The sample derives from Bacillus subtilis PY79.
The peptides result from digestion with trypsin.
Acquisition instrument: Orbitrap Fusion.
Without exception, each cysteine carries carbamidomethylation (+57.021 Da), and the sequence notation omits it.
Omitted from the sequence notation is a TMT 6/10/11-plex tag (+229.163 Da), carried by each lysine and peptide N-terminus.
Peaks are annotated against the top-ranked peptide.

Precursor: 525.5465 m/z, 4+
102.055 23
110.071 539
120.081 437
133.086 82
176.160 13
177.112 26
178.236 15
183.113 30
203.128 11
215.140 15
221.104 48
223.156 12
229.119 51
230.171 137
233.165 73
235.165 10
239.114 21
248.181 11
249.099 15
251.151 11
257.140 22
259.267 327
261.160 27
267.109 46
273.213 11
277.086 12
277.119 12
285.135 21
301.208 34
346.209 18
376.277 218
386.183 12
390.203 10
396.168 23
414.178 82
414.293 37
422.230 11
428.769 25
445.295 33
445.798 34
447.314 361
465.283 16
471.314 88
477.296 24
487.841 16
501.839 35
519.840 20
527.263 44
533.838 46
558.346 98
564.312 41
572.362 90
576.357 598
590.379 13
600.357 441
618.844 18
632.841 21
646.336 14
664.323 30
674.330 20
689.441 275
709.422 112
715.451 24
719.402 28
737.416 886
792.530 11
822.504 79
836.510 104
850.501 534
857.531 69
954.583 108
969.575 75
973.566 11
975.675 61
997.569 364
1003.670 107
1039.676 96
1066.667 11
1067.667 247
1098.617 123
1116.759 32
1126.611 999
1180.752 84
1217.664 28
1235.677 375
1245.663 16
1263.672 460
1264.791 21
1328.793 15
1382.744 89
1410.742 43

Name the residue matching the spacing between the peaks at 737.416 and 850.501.
The observed gap, 113.085, agrees with the residue mass of leucine or isoleucine (L/I), 113.084.

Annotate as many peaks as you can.
imm. E 102.055, imm. H 110.071, imm. F 120.081, internal HL-CO 223.156, intact tag 230.171, internal LF-CO 233.165, internal EH-CO 239.114, internal EH-H2O 249.099, internal HL 251.151, internal HF-CO 257.140, internal LF 261.160, internal EH 267.109, a1 273.213, internal FE 277.119, internal HF 285.135, b1 301.208, y1 376.277, internal LFE 390.203, internal FEH-H2O 396.168, internal FEH 414.178, b2 414.293, y12(4+) 422.230, y2 447.314, b3 471.314, internal EHLF 527.263, y3-H2O 558.346, a4 572.362, y3 576.357, b4 600.357, y4 689.441, a5 709.422, b5-H2O 719.402, b5 737.416, a6 822.504, y5 836.510, b6 850.501, a7 969.575, y6 973.566, b7 997.569, a8 1098.617, b8 1126.611, a9 1235.677, b9-H2O 1245.663, b9 1263.672, a10 1382.744, b10 1410.742

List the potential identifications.
ALGEHLFEHFIEAK [99%]